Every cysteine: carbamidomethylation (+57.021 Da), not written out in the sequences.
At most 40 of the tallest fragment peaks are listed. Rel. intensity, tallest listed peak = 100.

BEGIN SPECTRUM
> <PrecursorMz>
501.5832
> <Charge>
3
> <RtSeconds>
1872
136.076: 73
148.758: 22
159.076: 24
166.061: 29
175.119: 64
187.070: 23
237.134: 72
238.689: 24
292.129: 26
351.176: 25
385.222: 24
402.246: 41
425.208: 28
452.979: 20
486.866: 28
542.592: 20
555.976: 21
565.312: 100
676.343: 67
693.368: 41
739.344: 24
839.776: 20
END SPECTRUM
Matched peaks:
ion	m/z
imm. Y	136.076
internal AD-CO	159.076
y1	175.119
internal AD	187.070
b2	237.134
internal QY	292.129
b3	351.176
y3-NH3	385.222
y3	402.246
y4	565.312
y5-NH3	676.343
y5	693.368
b7	739.344
Putative peptide: VHNTTADAQYQVR 0.99
Mods: none; Precursor error: +0.3 ppm; Bond coverage: 7 of 12; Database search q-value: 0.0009; From protein: Uncharacterized protein (KXV57_007880, A0A229XT69); Organism: Aspergillus fumigatus; Stretches of unproven order: V1-H2, T4-D7, Q11-V12

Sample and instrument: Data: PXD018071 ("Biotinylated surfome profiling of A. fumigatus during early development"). Sample organism: Aspergillus fumigatus CEA10. Experimental condition: strain: CEA10; extract: SDS buffer extract. Digestion was done with trypsin. The experiment used Q Exactive HF as its mass spectrometer.